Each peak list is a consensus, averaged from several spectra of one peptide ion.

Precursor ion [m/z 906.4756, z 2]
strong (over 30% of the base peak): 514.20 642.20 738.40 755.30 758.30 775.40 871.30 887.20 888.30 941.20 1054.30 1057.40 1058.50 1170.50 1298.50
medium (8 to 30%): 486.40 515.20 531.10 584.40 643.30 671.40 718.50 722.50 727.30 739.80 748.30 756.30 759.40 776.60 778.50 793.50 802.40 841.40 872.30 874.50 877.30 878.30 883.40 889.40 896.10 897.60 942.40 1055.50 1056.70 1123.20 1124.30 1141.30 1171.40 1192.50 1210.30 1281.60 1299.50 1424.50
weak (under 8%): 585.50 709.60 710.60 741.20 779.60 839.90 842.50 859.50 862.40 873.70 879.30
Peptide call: Q[Gln->pyro-Glu]PPAHQIWLSSPVSGPK [99%]
Modifications: cyclisation to pyroglutamate on Q1 | Molecular formula: C84H126N22O23 | Protein match: Frataxin homolog, mitochondrial (SPCC1183.03c, O74831) | Residues the ladder does not order: Q1-P2, P3-A4, P12-V13, S14-K17
Fragment annotation: 514.20 [b5+] | 515.20 [b5+ isotope] | 584.40 [y6+] | 585.50 [y6+ isotope] | 642.20 [b6+] | 643.30 [b6+ isotope] | 671.40 [y7+] | 718.50 [y13++] | 727.30 [a7+] | 741.20 [y8-NH3+] | 755.30 [b7+] | 756.30 [b7+ isotope] | 758.30 [y8+] | 759.40 [y8+ isotope] | 802.40 [y15++] | 871.30 [y9+] | 872.30 [y9+ isotope] | 897.60 [precursor-H2O++] | 941.20 [b8+] | 1054.30 [b9+] | 1055.50 [b9+ isotope] | 1057.40 [y10+] | 1058.50 [y10+ isotope] | 1141.30 [b10+] | 1170.50 [y11+] | 1171.40 [y11+ isotope] | 1281.60 [y12-NH3+] | 1298.50 [y12+] | 1299.50 [y12+ isotope] | 1424.50 [b13+]

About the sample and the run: Organism: Schizosaccharomyces pombe. Dissociation method: CID. The fragment scans are low resolution (about ±0.5 m/z).